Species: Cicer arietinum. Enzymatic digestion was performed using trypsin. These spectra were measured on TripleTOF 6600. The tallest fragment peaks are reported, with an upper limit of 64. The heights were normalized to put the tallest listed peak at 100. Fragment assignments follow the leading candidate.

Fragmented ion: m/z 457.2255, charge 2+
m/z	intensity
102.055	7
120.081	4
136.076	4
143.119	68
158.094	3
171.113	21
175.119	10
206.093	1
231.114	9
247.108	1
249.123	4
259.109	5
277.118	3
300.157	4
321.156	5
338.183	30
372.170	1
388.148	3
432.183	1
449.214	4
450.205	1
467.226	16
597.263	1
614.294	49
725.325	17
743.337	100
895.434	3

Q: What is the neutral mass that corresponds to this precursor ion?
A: First m/z − 1.00728, then × 2: 912.436 Da.

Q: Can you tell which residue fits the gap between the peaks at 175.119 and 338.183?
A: That is a gap of 163.064, so it matches tyrosine (Y) (residue mass 163.063).

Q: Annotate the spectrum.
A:
| m/z | ion |
|---|---|
| 175.119 | y1 +R |
| 338.183 | y2 +Y |
| 467.226 | y3 +E |
| 614.294 | y4 +F |
| 743.337 | y5 +E |
| 372.170 | y5^2+ |
| 171.113 | b2 +GI |
| 300.157 | b3 +E |
| 158.094 | y1-17 |
| 321.156 | y2-17 |
| 449.214 | y3-18 |
| 597.263 | y4-17 |
| 725.325 | y5-18 |
| 143.119 | a2 |
| 249.123 | int EF-28 |
| 259.109 | int EF-18 |
| 277.118 | int EF |
| 102.055 | imm(E) |
| 120.081 | imm(F) |
| 136.076 | imm(Y) |

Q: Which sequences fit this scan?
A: GIEFEYR (0.99)

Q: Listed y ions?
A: y1, y2, y3, y4 and y5.

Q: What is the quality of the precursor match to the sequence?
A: The mass error is +2.5 ppm, as the calculated m/z is 457.2243.

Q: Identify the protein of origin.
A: Glutathione S-transferase (LOC101515160, A0A0X9LEN0), residues 27 to 33.

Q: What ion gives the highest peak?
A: The annotation at m/z 743.337 is y5, which stands for the last 5 residues (EFEYR), charge 1+.